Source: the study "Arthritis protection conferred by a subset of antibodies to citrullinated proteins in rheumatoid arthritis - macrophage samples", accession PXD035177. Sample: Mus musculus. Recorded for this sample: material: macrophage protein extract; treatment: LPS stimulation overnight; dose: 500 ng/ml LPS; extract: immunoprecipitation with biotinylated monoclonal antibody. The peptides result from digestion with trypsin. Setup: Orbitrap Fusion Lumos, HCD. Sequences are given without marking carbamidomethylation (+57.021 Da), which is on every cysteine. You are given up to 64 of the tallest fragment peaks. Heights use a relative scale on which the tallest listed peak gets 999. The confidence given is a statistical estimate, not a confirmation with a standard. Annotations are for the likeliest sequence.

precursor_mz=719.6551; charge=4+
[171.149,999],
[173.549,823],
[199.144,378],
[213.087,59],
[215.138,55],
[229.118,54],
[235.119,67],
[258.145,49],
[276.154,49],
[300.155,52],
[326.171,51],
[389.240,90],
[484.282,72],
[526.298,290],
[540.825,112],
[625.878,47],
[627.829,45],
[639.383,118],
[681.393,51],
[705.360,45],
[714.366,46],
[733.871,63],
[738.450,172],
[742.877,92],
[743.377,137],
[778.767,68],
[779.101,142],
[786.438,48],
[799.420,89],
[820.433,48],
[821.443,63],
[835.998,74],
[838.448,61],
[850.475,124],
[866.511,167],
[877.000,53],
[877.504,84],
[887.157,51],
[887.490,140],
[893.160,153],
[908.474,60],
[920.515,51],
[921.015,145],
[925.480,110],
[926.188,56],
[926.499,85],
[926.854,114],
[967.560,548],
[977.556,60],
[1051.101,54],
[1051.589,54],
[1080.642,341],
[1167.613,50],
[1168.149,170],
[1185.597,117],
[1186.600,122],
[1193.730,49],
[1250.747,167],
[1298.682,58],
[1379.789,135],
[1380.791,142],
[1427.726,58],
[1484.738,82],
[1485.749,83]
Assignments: 276.154: y2, 389.240: y3, 526.298: y4, 738.450: y6, 866.511: y7, 967.560: y8, 484.282: y8(2+), 1080.642: y9, 540.825: y9(2+), 1193.730: y10, 1250.747: y11, 625.878: y11(2+), 1379.789: y12, 877.000: y15(2+), 920.515: y16(2+), 778.767: y20(3+), 893.160: y23(3+), 926.188: y24(3+), 199.144: b2, 258.145: y2-18, 681.393: y12-18(2+), 171.149: a2, 215.138: internal-TL, 229.118: internal-VE, 235.119: internal-PH, 300.155: internal-LEG, 779.101: y20(3+) M+1, 877.504: y15(2+) M+1, 1380.791: y12 M+1
Suggested sequence: VVETLPHFISPYLEGLLTQVIHLEK 0.99
Mods: none
Elemental formula: C136H215N31O37
Calculated monoisotopic mass: 2874.5895 Da
Precursor mass error: +0.6 ppm
Intensity explained: 57%
Cleavages seen: 15 of 24
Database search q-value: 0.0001
Protein's organism: Mus musculus
Neutral mass: 2874.591 Da